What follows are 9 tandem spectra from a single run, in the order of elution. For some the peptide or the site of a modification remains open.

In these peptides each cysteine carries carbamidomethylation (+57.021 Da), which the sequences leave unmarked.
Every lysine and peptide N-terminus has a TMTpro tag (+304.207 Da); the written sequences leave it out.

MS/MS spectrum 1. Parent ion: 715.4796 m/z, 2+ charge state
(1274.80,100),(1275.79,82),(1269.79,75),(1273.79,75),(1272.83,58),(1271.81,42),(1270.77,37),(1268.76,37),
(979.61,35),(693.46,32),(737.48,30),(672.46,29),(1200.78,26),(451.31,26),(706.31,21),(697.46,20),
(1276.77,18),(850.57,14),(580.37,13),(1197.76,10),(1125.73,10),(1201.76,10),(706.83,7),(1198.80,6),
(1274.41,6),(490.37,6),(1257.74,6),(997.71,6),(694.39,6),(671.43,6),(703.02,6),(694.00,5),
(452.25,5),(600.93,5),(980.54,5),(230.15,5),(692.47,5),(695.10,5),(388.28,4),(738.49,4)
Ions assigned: no ion series assigned
Possible peptides: unassigned

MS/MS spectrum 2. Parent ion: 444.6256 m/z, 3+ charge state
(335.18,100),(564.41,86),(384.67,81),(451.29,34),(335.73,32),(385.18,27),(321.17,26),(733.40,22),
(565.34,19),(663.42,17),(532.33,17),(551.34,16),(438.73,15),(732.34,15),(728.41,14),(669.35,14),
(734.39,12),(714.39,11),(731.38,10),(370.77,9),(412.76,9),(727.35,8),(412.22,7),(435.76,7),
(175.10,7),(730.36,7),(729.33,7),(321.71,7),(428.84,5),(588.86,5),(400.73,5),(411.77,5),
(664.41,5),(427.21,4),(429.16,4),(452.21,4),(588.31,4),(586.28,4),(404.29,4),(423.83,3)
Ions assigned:
ion	m/z
b4²⁺	335.18
b5²⁺	384.67
y4²⁺	400.73
y5²⁺	429.16
precursor-H2O³⁺	438.73
y1	451.29
y1+i	452.21
b3	532.33
y2	564.41
y2+i	565.34
y3	663.42
y3+i	664.41
b4	669.35
Possible peptides:
1) GIGHVIK - 85%
Mods: only the fixed ones

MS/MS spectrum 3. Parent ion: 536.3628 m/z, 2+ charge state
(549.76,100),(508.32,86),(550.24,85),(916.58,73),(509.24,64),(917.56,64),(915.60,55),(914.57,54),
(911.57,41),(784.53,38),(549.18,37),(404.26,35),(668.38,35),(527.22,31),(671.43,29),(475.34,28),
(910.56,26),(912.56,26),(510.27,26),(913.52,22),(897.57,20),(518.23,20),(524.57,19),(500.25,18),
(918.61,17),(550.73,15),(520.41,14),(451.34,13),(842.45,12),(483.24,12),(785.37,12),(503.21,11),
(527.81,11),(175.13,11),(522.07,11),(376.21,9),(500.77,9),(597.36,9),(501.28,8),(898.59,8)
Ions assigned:
ion	m/z
y1	175.13
a1	376.21
b1	404.26
b2	475.34
y4	500.25
precursor-H2O²⁺	527.22
y5	597.36
y6	668.38
b4	671.43
b5	784.53
b5+i	785.37
b6	897.57
b6+i	898.59
Possible peptides:
1) VAPVLIR - 90%
Mods: only the fixed ones

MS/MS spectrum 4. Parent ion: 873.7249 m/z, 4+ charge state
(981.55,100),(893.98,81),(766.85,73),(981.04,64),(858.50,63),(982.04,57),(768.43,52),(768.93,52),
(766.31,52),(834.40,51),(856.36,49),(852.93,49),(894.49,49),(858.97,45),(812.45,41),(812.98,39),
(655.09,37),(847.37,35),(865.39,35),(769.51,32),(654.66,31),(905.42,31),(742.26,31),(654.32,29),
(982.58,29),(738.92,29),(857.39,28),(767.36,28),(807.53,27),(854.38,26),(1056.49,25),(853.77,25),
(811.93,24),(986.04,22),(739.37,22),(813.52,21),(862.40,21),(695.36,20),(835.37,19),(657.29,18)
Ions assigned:
ion	m/z
y13³⁺	654.66
y17³⁺	812.98
y13²⁺	981.55
b7	1056.49
Possible peptides:
1) SSSLEM(+15.99)TPYNTPQLSPATTPANKK - 55%

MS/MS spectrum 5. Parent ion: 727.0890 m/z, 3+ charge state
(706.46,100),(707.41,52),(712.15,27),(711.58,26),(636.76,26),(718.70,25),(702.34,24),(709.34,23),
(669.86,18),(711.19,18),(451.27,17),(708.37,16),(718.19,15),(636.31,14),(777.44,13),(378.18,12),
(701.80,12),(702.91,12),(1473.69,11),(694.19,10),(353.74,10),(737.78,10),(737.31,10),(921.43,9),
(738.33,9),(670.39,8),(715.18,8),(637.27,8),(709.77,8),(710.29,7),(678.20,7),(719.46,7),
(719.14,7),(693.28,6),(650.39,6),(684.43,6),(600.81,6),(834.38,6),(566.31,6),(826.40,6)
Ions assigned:
ion	m/z
y4²⁺	353.74
a1	378.18
y1	451.27
b8²⁺	566.31
b9-H2O²⁺	600.81
b10-H2O²⁺	636.31
b11²⁺	701.80
y4	706.46
y4+i	707.41
b12²⁺	737.78
y5	777.44
b5	834.38
b6	921.43
b12	1473.69
Possible peptides:
1) TVQSNSPISALAPTGK - 90%
Mods: only the fixed ones

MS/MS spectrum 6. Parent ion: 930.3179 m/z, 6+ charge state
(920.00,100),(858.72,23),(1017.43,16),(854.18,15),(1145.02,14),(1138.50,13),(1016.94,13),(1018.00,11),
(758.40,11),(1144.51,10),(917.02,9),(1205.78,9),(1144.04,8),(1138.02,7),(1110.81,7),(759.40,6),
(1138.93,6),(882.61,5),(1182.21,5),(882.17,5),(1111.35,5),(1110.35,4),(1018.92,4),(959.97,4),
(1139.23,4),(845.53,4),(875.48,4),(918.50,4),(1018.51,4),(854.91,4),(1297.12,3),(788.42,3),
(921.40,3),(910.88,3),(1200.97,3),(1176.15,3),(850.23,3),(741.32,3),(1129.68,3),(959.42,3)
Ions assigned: no ion series assigned
Possible peptides: not identified

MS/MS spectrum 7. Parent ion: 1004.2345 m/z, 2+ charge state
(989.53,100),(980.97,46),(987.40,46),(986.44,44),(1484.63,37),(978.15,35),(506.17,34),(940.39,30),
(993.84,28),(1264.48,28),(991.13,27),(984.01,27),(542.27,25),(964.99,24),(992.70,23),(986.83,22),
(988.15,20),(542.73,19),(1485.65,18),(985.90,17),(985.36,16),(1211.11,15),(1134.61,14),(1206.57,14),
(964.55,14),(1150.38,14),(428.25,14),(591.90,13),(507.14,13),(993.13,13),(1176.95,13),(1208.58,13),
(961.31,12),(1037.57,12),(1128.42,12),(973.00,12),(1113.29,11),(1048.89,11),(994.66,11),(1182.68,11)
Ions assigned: no ion series assigned
Possible peptides: no peptide assigned

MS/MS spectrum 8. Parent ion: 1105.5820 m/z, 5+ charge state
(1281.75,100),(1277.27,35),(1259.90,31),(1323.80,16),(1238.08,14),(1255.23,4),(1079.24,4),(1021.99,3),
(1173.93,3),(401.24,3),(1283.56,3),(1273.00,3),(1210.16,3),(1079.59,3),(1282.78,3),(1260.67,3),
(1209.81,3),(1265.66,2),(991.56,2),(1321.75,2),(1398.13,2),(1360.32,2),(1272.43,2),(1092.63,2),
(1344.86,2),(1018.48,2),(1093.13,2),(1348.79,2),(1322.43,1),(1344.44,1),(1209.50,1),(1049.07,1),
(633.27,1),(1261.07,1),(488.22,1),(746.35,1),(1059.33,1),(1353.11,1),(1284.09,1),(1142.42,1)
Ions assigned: no ion series assigned
Possible peptides: no peptide assigned

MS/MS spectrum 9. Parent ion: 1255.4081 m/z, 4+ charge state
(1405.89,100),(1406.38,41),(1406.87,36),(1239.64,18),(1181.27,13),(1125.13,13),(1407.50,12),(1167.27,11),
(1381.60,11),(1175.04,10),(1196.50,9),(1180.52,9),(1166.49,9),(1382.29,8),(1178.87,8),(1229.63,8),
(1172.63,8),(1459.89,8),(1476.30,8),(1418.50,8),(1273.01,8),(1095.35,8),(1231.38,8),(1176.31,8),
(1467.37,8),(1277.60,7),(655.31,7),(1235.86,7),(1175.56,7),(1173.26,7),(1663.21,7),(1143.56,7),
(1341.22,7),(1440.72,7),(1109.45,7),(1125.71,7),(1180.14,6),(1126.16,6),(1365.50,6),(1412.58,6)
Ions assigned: no ion series assigned
Possible peptides: unassigned

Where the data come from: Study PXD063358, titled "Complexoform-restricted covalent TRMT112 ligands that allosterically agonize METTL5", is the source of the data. The biological source of the sample is Homo sapiens. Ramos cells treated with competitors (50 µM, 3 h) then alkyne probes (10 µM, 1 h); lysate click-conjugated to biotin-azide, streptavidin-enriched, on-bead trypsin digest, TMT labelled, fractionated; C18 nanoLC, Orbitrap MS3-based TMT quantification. Sample details: strain: Ramos; material: cells; extract: streptavidin enrichment of probe-labelled proteins (protein-directed ABPP); method: TMT multiplex, MS3, Orbitrap; multiplexed conditions: DMSO or competitors FWG-1A, FWG-1B, FWG-2A, FWG-2B (50 µM, 3 h) followed by alkyne probes FWG-3A, FWG-3B, FWG-4A, FWG-4B (10 µM, 1 h); fraction: 09. Digestion of the proteins employed trypsin. Fragmented by CID. Expect fragment mass errors of up to 0.5 m/z.